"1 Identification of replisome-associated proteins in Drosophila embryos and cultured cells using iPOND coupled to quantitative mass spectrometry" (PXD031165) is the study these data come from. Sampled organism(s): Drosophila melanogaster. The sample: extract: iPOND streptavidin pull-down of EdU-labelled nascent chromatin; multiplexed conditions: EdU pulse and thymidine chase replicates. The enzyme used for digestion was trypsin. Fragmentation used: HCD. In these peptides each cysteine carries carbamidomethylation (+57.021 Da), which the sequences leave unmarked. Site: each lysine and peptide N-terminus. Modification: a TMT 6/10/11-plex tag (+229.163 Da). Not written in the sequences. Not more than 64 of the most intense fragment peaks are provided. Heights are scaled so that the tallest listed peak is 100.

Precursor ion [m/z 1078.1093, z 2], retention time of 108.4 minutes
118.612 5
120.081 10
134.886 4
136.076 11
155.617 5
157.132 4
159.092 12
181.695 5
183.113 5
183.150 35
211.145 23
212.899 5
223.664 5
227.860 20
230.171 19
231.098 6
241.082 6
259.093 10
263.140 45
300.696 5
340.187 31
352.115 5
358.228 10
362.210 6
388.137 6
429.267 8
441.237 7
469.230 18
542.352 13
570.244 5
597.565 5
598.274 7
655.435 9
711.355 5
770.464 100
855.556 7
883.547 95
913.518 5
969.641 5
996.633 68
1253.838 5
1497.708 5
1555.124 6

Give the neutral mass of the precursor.
2154.204 Da; that is (m/z − 1.00728) times 2.

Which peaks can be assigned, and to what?
263.140 (y2 +PF); 362.210 (y3 +V); 358.228 (b1 +Q); 429.267 (b2 +A); 542.352 (b3 +L); 655.435 (b4 +L); 770.464 (b5 +D); 883.547 (b6 +L); 996.633 (b7 +I); 855.556 (a6); 183.150 (int(IP-CO)); 211.145 (int(IP)); 231.098 (int(EE-CO)); 241.082 (int(EE-H2O)); 259.093 (int(EE)); 340.187 (int(PIE)); 388.137 (int(EEE)); 469.230 (int(PIEE)); 598.274 (int(PIEEE)); 711.355 (int(PIEEEL)); 120.081 (imm. F); 230.171 (tag ion)

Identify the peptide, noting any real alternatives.
QALLDLIPIEEELSVPF
Confidence: confident
Runners-up: none found

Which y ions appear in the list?
y2 and y3.

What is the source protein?
Drosophila dodeca-satellite protein 1 (Dp1, Q9U982), residues 986 to 1002.

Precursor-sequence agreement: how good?
The computed m/z is 1078.1086; the error is therefore +0.6 ppm.

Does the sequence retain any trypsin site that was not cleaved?
The peptide contains none.